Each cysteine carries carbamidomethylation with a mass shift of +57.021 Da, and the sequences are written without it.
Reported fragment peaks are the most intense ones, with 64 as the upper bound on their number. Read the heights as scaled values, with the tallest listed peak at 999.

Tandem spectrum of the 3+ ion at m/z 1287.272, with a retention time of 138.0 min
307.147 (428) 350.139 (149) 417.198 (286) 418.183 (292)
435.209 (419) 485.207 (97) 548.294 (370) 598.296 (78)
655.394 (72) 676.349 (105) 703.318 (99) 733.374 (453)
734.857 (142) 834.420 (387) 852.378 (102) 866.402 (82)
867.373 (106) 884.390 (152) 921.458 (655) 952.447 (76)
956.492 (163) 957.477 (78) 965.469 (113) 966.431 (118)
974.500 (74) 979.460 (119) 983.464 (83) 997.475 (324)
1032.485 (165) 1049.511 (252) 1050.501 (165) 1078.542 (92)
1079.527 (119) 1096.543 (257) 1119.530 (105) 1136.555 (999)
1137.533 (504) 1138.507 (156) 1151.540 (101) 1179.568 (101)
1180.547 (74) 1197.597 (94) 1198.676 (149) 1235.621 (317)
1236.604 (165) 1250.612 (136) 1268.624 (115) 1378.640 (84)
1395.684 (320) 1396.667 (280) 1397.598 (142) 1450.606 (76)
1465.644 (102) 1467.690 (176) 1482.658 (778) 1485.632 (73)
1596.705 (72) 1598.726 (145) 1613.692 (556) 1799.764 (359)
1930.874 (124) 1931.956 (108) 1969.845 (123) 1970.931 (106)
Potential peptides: {"IYSYAGDNIVTAQAMYEGLWMSCVSQSTGQIQCK": 0.99}
Formula: C166H255N43O55S4; Cleavages seen: 21 of 33; Protein match: Claudin-1 (CLDN1, O95832); Protein positions: 32-65; Species: Homo sapiens
Peak assignments: 307.147: y2 +CK, 435.209: y3 +Q, 548.294: y4 +I, 676.349: y5 +Q, 733.374: y6 +G, 834.420: y7 +T, 921.458: y8 +S, 1049.511: y9 +Q, 1136.555: y10 +S, 1235.621: y11 +V, 1482.658: y13 +SC, 1613.692: y14 +M, 1799.764: y15 +W, 598.296: b5, 884.390: b8 +GDN, 997.475: b9 +I, 1096.543: b10 +V, 1197.597: b11 +T, 1268.624: b12 +A, 1396.667: b13 +Q, 1467.690: b14 +A, 417.198: y3-H2O, 418.183: y3-NH3, 1032.485: y9-NH3, 1119.530: y10-NH3, 1378.640: y12-NH3, 1465.644: y13-NH3, 1596.705: y14-NH3, 867.373: b8-NH3, 979.460: b9-H2O, 1078.542: b10-H2O, 1079.527: b10-NH3, 1179.568: b11-H2O, 1180.547: b11-NH3, 1250.612: b12-H2O, 1930.874: b18-NH3, 350.139: int. YEG, 485.207: int. YSYA

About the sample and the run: Source organism: Homo sapiens. Digestion: trypsin. Instrument: Q Exactive (fragmentation by HCD).